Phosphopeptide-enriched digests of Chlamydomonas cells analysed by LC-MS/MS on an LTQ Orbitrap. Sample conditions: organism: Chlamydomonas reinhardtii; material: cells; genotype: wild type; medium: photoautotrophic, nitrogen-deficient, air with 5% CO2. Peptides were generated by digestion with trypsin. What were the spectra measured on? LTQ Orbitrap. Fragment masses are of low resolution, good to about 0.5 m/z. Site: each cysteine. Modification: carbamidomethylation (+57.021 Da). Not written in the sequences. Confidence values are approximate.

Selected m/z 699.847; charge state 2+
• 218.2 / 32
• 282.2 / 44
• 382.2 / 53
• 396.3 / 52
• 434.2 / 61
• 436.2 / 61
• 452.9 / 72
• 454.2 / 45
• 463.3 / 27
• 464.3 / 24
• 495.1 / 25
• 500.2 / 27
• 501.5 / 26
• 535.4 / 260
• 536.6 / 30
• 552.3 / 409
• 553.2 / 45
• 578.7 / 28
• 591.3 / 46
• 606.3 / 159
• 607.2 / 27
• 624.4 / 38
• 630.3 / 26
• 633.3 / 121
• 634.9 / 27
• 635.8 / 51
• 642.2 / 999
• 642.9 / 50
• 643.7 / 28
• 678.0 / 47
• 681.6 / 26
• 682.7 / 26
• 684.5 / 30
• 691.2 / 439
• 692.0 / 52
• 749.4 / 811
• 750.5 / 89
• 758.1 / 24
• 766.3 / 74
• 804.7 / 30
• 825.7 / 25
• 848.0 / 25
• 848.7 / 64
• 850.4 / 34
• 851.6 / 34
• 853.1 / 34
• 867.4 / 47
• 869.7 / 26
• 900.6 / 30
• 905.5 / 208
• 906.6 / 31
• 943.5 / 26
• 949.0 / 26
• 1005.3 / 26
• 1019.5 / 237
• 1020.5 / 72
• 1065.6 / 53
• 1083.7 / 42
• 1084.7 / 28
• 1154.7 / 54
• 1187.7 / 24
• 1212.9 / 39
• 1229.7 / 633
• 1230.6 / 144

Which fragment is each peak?
749.4 y7; 691.2 parent-H2O++; 552.3 b6-H3PO4; 535.4 y5; 1019.5 y10; 905.5 y9; 633.3 b6-NH3; 750.5 y7 M+1; 1020.5 y10 M+1; 434.2 y4; 1154.7 b12-H3PO4; 396.3 b4-H3PO4; 867.4 b9-H3PO4; 553.2 b6-H3PO4 M+1; 282.2 b3-H3PO4; 1083.7 b11-H3PO4; 218.2 y2; 906.6 y9 M+1; 1084.7 b11-H3PO4 M+1; 630.3 y6-H2O

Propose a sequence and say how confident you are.
VS(ph)LNGVTLTSEAK
Conf.: 99%
Also possible: none

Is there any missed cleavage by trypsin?
Zero missed sites.